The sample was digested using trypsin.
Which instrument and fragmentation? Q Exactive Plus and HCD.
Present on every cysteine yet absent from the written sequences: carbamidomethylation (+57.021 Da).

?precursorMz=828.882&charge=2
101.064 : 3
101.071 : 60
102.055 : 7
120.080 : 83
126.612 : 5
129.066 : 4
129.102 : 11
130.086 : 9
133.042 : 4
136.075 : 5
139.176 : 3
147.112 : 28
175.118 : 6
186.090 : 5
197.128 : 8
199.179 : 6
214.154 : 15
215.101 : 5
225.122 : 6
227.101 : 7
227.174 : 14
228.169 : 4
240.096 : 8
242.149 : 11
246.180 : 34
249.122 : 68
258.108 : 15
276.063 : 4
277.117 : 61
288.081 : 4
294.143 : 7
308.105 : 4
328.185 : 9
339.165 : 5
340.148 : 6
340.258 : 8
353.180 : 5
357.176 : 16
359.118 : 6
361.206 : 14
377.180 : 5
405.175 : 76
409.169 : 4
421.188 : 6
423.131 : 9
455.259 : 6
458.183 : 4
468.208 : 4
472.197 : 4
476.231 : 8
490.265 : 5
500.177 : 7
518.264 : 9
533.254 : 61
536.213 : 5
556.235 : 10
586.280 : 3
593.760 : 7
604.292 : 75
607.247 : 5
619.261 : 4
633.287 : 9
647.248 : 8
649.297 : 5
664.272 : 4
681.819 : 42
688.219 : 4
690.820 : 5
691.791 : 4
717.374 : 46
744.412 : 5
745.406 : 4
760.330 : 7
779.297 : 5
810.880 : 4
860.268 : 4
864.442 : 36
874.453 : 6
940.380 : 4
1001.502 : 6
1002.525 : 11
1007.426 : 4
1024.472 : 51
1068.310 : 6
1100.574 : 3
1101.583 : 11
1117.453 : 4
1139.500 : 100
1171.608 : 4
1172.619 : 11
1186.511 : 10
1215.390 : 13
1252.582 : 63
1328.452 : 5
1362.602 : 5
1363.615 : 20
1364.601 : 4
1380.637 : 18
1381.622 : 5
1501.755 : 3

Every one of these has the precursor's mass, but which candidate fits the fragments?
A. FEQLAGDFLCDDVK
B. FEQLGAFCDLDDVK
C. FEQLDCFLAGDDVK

C, peptide FEQLDCFLAGDDVK. Count the b and y ions that match: 11 for A, 11 for B and 18 for C.

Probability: 0.99
Labelled peaks: 147.112 -> y1 | 246.180 -> y2 | 361.206 -> y3 | 476.231 -> y4 | 533.254 -> y5 | 604.292 -> y6 | 717.374 -> y7 | 864.442 -> y8 | 1024.472 -> y9 | 1139.500 -> y10 | 1252.582 -> y11 | 1380.637 -> y12 | 690.820 -> y12^2 | 277.117 -> b2 | 405.175 -> b3 | 518.264 -> b4 | 633.287 -> b5 | 940.380 -> b7 | 129.102 -> y1-18 | 130.086 -> y1-17 | 228.169 -> y2-18 | 586.280 -> y6-18 | 1363.615 -> y12-17 | 681.819 -> y12-18^2 | 249.122 -> a2 | 377.180 -> a3 | 490.265 -> a4 | 129.066 -> AG internal | 214.154 -> QL-28 internal | 215.101 -> DV internal | 240.096 -> EQ-18 internal | 242.149 -> QL internal | 258.108 -> EQ internal | 276.063 -> DC internal | 288.081 -> GDD internal | 308.105 -> CF internal | 357.176 -> QLD internal | 359.118 -> AGDD internal | 421.188 -> CFL internal | 423.131 -> DCF internal | 536.213 -> LDCF internal | 101.071 -> imm(Q) | 102.055 -> imm(E) | 120.080 -> imm(F) | 133.042 -> imm(C(cam))